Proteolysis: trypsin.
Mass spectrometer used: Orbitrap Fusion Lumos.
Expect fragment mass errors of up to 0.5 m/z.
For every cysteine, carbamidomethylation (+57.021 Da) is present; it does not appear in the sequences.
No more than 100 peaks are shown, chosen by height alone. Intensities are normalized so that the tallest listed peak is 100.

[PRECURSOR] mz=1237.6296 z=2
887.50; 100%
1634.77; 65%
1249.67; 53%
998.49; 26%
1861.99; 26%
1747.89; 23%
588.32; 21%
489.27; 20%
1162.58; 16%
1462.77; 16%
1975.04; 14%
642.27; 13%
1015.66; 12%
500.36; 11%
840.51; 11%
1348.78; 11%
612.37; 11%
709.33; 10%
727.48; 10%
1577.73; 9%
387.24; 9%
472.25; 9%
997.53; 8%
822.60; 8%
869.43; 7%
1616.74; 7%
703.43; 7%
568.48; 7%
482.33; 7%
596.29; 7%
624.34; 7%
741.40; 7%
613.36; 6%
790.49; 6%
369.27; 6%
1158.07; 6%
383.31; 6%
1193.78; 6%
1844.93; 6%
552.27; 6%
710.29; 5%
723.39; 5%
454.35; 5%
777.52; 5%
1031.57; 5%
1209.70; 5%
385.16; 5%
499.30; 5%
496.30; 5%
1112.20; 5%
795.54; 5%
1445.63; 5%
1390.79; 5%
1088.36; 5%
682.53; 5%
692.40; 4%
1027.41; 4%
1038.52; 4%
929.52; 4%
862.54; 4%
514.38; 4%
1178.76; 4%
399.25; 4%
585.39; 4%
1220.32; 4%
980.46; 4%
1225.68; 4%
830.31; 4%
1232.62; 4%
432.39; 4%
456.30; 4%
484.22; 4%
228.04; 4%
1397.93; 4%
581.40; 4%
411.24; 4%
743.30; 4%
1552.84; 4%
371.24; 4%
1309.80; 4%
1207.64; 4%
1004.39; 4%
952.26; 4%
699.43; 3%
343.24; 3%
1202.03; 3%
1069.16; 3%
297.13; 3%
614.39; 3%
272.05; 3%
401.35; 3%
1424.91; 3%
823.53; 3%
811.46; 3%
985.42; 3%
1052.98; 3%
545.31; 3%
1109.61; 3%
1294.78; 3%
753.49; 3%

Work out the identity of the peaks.
y(4)	432.39
y(5)	489.27
y(6)	588.32
y(7)	703.43
y(8)	790.49
y(9)	887.50
y(10)	1015.66
y(11)	1162.58
y(12)	1249.67
y(13)	1348.78
y(14)	1462.77
y(15)	1577.73
y(16)	1634.77
y(17)	1747.89
y(18)	1861.99
y(19)	1975.04
b(4)	387.24
b(5)	500.36
b(7)	727.48
b(8)	840.51
b(12)	1225.68
y(10)-H2O	997.53
y(10)-NH3	998.49
y(12)-NH3	1232.62
y(16)-H2O	1616.74
y(18)-NH3	1844.93
b(4)-H2O	369.27
b(5)-H2O	482.33
b(7)-H2O	709.33
b(8)-H2O	822.60
b(11)-NH3	1109.61
b(12)-H2O	1207.64
b(13)-H2O	1294.78
a(6)	585.39
a(7)	699.43
y(5)-NH3 or a(5)	472.25
b(7)-H2O isotope	710.29

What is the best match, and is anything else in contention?
VETGILNIGDNVSFQPSDVGGEVK
Probability: 99%

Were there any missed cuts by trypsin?
None.

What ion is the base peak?
m/z 887.50 represents y(9), namely the last 9 residues (PSDVGGEVK), charge 1+.